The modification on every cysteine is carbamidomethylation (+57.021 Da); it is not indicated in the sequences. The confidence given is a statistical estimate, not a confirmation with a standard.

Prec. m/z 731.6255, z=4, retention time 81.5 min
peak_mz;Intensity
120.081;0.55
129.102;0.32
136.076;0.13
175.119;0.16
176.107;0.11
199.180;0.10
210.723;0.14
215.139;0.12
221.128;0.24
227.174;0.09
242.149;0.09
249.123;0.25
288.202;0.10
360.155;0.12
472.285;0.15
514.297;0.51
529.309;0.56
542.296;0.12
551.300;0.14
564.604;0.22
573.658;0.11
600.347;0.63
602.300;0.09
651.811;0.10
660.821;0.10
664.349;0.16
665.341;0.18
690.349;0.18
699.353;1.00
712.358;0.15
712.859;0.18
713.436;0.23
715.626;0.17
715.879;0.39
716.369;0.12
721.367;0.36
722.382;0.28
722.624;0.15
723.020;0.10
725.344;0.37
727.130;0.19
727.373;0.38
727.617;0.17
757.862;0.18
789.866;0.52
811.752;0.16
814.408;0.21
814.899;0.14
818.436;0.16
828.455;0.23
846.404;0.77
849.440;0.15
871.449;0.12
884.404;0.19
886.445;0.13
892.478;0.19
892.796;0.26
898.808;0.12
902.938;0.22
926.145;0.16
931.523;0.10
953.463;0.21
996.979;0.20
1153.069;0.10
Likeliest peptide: FTELKAQLSTILEEEKAQQEERM(+15.99)R
ID confidence: 99%
Mods: oxidation on M23 | Chemical formula: C124H207N35O44S | Monoisotopic mass: 2922.4757 Da | Error: -1.0 ppm | Share of listed intensity explained: 50% | Bonds covered: 14 of 23 | Species: Homo sapiens | Neutral mass: 2922.473 Da | Residues whose order the peaks leave open: A6-Q7, E15-M23
Matched peaks: 175.119 = y1 +R, 660.821 = y10(2+), 725.344 = y11(2+) +E, 789.866 = y12(2+) +E, 846.404 = y13(2+) +L, 564.604 = y13(3+), 902.938 = y14(2+) +I, 602.300 = y14(3+), 953.463 = y15(2+) +T, 996.979 = y16(2+) +S, 1153.069 = y19(2+) +AQL, 811.752 = y20(3+) +K, 849.440 = y21(3+) +L, 892.478 = y22(3+) +E, 926.145 = y23(3+) +T, 249.123 = b2 +FT, 818.436 = b7, 931.523 = b8 +L, 651.811 = y10-18(2+), 757.862 = y12-64(2+), 814.408 = y13-64(2+), 360.155 = b3-18, 551.300 = b10-18(2+), 221.128 = a2, 715.626 = precursor-64(4+), 727.130 = precursor-18(4+), 727.373 = precursor-17(4+), 199.180 = int IL-28, 215.139 = int TI, 227.174 = int IL, 242.149 = int QL, 120.081 = imm F, 715.879 = precursor-64(4+) M+1

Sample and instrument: Organism(s): Homo sapiens. Sample conditions: material: cultured breast cancer cells. Proteins were cut into peptides with trypsin. Which fragmentation method? HCD.